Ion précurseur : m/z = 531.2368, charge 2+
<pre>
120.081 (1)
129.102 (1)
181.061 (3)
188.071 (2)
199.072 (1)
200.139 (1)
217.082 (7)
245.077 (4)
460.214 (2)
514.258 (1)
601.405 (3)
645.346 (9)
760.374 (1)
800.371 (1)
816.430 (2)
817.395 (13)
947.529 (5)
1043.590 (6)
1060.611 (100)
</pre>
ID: DEGDLRNGW 90%
Mods: none; Molecular formula: C44H64N14O17; Calculated mass: 1060.4574 Da; Protein: Pleckstrin homology domain-containing family F member 2 (PLEKHF2, Q9H8W4); Neutral mass: 1060.459 Da; Order not fixed by the main ion series: D1-E2, L5-W9
Interpreted peaks: 817.395 -> y7; 645.346 -> y5; 217.082 -> a2; 245.077 -> b2; 760.374 -> y6; 800.371 -> y7-NH3

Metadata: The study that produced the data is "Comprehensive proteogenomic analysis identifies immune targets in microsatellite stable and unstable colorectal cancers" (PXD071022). In terms of species, the sample is from Homo sapiens. Recorded for this sample: material: primary tumor tissue (colon); clinical group: colorectal signet ring cell carcinoma; extract: HLA class I peptides (W6/32 immunoprecipitation). The analysis was done without digesting the sample with a protease. Instrument: Orbitrap Ascend.